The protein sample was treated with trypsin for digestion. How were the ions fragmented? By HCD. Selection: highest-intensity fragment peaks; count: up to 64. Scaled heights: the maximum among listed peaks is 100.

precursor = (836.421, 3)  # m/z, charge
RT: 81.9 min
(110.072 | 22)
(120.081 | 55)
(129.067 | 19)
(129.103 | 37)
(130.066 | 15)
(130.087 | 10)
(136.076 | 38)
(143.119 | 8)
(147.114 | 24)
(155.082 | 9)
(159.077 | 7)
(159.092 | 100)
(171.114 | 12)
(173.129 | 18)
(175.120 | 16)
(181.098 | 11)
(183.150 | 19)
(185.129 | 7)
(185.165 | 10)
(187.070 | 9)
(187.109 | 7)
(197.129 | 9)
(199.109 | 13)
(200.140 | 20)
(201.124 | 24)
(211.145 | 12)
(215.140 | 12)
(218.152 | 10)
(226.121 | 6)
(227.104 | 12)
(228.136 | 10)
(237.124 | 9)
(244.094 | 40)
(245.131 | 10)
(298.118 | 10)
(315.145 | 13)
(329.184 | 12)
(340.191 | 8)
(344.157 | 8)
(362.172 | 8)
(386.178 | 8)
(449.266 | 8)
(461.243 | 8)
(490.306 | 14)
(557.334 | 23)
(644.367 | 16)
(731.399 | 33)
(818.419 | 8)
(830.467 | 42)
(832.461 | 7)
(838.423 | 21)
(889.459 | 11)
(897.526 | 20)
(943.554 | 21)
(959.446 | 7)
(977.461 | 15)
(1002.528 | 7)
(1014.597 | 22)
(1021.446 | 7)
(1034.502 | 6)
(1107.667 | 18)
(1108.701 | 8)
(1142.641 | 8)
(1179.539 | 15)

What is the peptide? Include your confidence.
ITQQEFTEMAWQAIVSSPEIAK (confident)

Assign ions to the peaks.
Imm-F 120.08 | y1-18 129.10 | y1-17 130.09 | y1 147.11 | Imm-W 159.09 | int. AI 185.13 | int. VS 187.11 | b2-18 197.13 | int. PE-28 199.11 | y2-18 200.14 | y2-17 201.12 | b2 215.14 | y2 218.15 | int. PE 227.10 | int. WQ 315.15 | int. PEI 340.19 | y5 557.33 | y6 644.37 | y7 731.40 | y8 830.47 | y9 943.55 | b8-18 959.45 | b8 977.46 | y10 1014.60 | y11 1142.64 | b10 1179.54

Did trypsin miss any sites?
Count: 0.

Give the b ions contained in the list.
b2, b8 and b10.

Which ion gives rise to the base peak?
The peak at m/z 159.092 is assigned to Imm-W, which represents the immonium ion of tryptophan.